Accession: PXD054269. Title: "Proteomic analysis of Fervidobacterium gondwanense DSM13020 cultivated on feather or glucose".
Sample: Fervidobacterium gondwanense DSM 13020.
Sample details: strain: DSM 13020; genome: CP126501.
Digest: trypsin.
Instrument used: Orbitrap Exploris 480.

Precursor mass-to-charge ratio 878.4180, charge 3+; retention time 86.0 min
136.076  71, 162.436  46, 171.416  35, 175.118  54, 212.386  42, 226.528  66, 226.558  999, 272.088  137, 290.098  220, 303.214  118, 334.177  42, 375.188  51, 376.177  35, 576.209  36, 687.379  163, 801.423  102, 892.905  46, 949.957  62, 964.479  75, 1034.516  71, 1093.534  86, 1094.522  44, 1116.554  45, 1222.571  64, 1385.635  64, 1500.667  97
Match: SSDLYGILNGIDYEEYNPATDKR
ID confidence: 0.99
Mods: none; Calculated mass: 2632.2293 Da; Error: +1.1 ppm; Intensity explained: 51%; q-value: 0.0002; Protein match: Glycogen synthase (glgA, A0A1M7T4Q8); Measured neutral mass: 2632.232 Da
Explained peaks:
136.076  71 immonium Y, 162.436  46 none, 171.416  35 none, 175.118  54 y1, 212.386  42 none, 226.528  66 none, 226.558  999 none, 272.088  137 b3-H2O, 290.098  220 b3, 303.214  118 y2, 334.177  42 int LYG, 375.188  51 none, 376.177  35 none, 576.209  36 none, 687.379  163 y6, 801.423  102 y7, 892.905  46 y15++, 949.957  62 none, 964.479  75 y8, 1034.516  71 y18++, 1093.534  86 y9, 1094.522  44 none, 1116.554  45 b11-NH3, 1222.571  64 y10, 1385.635  64 y11, 1500.667  97 y12